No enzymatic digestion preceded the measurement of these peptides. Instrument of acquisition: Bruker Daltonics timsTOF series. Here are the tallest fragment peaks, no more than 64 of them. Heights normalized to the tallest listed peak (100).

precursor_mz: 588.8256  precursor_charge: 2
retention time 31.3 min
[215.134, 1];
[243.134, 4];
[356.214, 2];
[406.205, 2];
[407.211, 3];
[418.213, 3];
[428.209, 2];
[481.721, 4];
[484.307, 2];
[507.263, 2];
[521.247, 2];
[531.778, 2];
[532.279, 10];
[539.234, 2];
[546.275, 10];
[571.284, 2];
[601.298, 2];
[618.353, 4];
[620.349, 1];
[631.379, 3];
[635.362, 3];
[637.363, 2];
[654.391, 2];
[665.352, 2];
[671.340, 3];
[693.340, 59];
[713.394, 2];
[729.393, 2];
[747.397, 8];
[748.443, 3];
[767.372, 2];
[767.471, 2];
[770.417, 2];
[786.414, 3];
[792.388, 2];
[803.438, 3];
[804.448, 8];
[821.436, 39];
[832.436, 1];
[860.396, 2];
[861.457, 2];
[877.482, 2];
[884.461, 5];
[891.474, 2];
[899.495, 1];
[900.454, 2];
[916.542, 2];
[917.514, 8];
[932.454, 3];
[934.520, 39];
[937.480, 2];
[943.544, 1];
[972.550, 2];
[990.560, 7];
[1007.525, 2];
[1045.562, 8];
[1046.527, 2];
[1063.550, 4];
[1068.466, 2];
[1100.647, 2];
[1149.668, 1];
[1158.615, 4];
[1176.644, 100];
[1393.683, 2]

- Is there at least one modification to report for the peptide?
  No.

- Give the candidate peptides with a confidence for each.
  IEIKFQGRW
Match probability: 0.99

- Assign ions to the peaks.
  y3	418.213
y4	546.275
y5	693.340
y6	821.436
y7	934.520
y8	1063.550
y8++	532.279
b2	243.134
b3	356.214
b4	484.307
b5	631.379
b8	972.550
y7-NH3	917.514
y8-H2O	1045.562
y8-NH3	1046.527
a2	215.134
p	1176.644

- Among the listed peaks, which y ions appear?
  y3, y4, y5, y6, y7 and y8.

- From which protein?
  Scavenger receptor cysteine-rich type 1 protein M130 (CD163, Q86VB7), residues 172 to 180.

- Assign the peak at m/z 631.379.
  What appears at m/z 631.379 is b5, namely the first 5 residues (IEIKF), charge 1+.

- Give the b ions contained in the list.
  b2, b3, b4, b5 and b8.